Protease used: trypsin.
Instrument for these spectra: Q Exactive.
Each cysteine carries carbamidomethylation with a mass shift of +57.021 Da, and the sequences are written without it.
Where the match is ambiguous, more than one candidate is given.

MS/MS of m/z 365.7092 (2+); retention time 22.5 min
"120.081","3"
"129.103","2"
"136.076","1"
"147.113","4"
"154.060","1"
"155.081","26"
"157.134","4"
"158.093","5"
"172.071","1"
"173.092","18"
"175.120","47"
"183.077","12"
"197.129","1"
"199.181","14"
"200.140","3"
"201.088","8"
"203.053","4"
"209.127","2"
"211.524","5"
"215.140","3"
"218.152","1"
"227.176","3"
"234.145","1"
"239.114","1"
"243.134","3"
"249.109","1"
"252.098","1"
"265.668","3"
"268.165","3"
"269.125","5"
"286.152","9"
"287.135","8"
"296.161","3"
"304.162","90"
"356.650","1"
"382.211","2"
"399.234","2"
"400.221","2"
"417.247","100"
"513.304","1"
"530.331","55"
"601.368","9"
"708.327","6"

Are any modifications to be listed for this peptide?
Modifications to report: none.

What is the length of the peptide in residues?
It contains 7 residues.

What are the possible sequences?
ELANVGK
Posterior probability: 0.85
Not ruled out: n/a

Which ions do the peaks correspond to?
129.103: y1-H2O
147.113: y1
209.127: y4++
215.140: a2
243.134: b2
296.161: b3-H2O
399.234: y4-H2O
400.221: y4-NH3
417.247: y4
601.368: y6

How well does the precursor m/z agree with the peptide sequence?
Error in ppm: +2.4 (calculated m/z 365.7083).

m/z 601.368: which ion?
The peak at m/z 601.368 is assigned to y6, which represents the last 6 residues (LANVGK), charge 1+.

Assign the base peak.
m/z 417.247 is assigned as y4, that is, the last 4 residues (NVGK), charge 1+.

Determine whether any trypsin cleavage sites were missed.
No, none.